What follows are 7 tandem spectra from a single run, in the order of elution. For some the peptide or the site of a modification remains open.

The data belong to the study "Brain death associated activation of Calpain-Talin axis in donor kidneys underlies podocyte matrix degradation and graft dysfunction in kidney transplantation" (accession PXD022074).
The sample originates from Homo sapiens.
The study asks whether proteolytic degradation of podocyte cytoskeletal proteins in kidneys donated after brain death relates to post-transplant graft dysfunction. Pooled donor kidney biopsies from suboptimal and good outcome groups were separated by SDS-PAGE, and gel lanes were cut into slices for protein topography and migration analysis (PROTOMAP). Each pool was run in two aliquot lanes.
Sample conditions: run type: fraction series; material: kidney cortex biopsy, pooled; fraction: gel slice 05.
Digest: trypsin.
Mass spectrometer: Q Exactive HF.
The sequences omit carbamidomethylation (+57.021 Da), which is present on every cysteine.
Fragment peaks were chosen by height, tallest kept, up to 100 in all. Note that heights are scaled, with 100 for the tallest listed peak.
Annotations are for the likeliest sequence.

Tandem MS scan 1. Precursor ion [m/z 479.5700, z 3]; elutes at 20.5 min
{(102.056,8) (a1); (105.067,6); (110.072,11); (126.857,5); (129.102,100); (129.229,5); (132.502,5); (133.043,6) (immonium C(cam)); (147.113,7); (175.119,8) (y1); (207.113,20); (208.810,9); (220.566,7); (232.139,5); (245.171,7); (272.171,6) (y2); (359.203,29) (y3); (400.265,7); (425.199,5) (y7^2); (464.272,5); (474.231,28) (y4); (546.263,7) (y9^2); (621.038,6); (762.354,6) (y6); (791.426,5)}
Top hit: ESKLESCKDSPR selected as M+1 (99%)
Molecular formula: C57H98N18O23S
Bonds covered: 7 of 11
Measured neutral mass: 1435.688 Da (M+1 peak)

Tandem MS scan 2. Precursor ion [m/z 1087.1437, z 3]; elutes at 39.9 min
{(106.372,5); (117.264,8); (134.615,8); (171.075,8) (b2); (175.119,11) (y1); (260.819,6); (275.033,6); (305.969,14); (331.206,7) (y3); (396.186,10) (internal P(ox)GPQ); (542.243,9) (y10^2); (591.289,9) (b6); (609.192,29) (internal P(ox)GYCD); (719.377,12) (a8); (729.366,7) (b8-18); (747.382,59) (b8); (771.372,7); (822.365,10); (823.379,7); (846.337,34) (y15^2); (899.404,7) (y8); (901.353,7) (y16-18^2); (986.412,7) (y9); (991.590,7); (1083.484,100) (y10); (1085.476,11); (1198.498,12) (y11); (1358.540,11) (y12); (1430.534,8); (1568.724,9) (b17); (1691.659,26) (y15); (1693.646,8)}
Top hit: GP(ox)P(ox)GHLGVP(ox)GPQGPSGQP(ox)GYCDPSSCSAYGVR (35%)
Measured neutral mass: 3258.409 Da

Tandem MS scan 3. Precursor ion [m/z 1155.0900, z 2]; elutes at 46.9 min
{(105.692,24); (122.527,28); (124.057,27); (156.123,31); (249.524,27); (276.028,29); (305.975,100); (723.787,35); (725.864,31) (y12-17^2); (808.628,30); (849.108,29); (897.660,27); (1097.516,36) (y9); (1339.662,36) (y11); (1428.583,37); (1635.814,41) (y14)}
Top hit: ISMINNPAKEISYENTQISR selected as M+1 (55%)
Measured neutral mass: 2308.165 Da (M+1 peak)

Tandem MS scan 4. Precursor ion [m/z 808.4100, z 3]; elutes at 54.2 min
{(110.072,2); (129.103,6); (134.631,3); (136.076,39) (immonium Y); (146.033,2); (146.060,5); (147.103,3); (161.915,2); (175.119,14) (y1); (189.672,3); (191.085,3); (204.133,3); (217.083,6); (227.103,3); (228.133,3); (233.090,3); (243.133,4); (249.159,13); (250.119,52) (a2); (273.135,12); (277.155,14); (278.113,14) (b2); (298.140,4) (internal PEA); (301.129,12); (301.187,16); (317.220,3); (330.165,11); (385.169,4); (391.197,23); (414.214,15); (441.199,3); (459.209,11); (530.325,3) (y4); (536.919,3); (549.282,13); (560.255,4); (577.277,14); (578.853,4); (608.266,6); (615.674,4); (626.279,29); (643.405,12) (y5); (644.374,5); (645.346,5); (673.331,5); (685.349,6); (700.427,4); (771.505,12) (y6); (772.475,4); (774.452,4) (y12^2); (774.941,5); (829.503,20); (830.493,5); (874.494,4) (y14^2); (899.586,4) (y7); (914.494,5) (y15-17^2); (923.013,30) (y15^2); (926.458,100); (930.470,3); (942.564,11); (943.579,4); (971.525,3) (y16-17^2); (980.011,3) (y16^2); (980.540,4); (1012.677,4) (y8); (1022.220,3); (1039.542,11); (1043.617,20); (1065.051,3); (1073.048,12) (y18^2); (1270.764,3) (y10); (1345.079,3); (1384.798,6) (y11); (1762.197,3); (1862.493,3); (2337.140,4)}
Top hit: NYGENPEAYNEELKKLELLR selected as M+1 (95%)
Molecular formula: C107H168N28O36
Bonds covered: 13 of 19
Measured neutral mass: 2422.208 Da (M+1 peak)

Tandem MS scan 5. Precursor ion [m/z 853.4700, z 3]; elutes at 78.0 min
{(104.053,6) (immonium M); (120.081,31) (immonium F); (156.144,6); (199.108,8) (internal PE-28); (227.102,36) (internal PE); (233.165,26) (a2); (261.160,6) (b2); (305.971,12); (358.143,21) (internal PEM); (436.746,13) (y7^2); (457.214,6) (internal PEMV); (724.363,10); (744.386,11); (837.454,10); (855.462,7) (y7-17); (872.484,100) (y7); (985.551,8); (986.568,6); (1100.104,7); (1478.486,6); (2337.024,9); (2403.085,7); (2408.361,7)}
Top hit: FIPEMVGPILEMTLIPETELRK selected as M+2 (60%)
Measured neutral mass: 2557.388 Da (M+2 peak)

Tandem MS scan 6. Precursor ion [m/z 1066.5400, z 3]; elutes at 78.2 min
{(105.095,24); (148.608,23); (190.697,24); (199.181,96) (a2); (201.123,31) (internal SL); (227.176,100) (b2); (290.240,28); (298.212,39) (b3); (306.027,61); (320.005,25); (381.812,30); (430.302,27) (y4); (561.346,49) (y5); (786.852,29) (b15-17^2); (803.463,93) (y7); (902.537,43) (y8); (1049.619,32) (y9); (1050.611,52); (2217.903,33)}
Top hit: ILALDM(ox)EHYSNAGASLDESLFVIEMGLLK selected as M+2 (75%) / ILALDM(ox)EHYSN(deam)AGASLDESLFVIEMGLLK selected as M+1 (10%)
Measured neutral mass: 3196.598 Da (M+2 peak)

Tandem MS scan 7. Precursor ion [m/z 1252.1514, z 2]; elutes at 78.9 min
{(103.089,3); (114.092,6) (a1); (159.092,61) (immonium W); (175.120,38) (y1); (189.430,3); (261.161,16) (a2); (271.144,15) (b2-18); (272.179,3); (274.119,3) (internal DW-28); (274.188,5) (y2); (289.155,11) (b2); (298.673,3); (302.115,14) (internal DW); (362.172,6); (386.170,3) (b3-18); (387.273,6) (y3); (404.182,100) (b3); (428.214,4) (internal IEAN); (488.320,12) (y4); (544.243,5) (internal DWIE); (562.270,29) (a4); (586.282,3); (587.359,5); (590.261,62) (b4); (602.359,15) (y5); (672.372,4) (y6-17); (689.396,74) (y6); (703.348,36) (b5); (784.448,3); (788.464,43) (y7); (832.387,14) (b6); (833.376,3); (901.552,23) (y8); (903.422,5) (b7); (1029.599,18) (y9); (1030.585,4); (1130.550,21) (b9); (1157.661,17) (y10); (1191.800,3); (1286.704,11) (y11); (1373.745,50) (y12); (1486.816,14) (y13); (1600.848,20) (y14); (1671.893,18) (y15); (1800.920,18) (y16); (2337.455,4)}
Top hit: (ac)-VFDWIEANLSEQQIVSNTLVR (90%)
Molecular formula: C112H175N29O36
Mass error: +5.1 ppm
Bonds covered: 19 of 20
Measured neutral mass: 2502.288 Da